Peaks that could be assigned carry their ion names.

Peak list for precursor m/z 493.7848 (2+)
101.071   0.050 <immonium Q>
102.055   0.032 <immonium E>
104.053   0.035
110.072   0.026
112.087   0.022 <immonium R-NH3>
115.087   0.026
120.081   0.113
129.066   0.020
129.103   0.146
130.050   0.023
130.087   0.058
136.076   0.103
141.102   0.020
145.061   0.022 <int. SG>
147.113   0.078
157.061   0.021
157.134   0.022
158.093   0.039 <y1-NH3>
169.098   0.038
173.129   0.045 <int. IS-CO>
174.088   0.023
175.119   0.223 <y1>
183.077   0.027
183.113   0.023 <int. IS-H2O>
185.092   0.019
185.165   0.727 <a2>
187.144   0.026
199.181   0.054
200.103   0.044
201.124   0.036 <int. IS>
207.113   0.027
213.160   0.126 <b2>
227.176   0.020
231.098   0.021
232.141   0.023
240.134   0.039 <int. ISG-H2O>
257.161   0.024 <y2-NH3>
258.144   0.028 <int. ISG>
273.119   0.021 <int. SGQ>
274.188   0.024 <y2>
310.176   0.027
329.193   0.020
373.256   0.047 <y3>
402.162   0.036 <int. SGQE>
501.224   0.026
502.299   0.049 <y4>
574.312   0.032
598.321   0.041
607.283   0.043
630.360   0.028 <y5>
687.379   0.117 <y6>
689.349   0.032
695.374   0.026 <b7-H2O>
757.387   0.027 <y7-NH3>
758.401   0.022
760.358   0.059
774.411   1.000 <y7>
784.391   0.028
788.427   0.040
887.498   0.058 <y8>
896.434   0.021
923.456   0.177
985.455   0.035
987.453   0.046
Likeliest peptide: VISGQEVVR, 99%
Modified residues: none; Formula: C42H75N13O14; Matched intensity: 63%; Cleavages seen: 8 of 8; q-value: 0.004; Observed mass: 985.555 Da; Specificity: one end was not made by the enzyme; Residues whose order the peaks leave open: none

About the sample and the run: Derived from Homo sapiens. The digest was prepared with trypsin. Spectra from Q Exactive. Multiply charged fragments may be listed at their singly charged m/z, since the data were charge-deconvoluted.